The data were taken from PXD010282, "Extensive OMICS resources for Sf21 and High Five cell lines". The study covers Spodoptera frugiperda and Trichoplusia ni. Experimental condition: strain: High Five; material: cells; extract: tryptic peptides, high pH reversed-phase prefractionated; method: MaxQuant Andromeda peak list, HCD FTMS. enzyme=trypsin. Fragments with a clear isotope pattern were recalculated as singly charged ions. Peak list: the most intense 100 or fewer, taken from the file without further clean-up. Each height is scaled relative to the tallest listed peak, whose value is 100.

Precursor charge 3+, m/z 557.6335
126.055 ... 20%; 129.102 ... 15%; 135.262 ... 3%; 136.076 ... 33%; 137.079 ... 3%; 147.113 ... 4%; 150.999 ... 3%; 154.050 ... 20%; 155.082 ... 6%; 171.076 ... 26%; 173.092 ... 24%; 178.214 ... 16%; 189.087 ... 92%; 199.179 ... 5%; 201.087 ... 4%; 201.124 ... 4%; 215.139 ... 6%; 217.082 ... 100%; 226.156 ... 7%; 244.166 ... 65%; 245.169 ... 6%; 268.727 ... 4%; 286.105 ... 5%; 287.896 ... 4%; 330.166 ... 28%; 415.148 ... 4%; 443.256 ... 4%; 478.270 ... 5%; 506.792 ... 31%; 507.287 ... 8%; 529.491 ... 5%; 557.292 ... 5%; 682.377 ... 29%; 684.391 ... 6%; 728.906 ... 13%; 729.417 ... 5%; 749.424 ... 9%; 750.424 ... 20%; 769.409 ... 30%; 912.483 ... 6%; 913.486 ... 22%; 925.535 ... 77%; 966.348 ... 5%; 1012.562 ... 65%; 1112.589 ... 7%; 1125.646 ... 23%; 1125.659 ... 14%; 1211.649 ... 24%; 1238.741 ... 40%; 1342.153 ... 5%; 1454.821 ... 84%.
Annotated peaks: b2 at 217.08, a2 at 189.09, y13 at 1454.82, y8 at 925.54, y2 at 244.17, y9 at 1012.56, y11 at 1238.74, y9++ at 506.79, PVKEEV internal at 682.38, SEI internal at 330.17, y10 at 1125.65, y1-H2O at 129.10, y2-H2O at 226.16, y2 13C at 245.17, y12++ at 684.39, y6 at 729.42, b3-H2O at 286.11, b4-H2O at 415.15, y1 at 147.11, IS internal at 201.12
Possible sequences:
1. SESEIISPVKEEVPK (almost certain)
Modifications: none; Formula: C73H123N17O27; Calculated monoisotopic mass: 1669.8774 Da; Cleavages seen: 9 of 14; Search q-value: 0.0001; Protein: Nesprin-1-like isoform X1 (LOC113497210, A0A7E5VVT2); Location: 9437-9451; Measured neutral mass: 1669.879 Da; Order taken from the database: S1-E2, P8-V9, K10-V13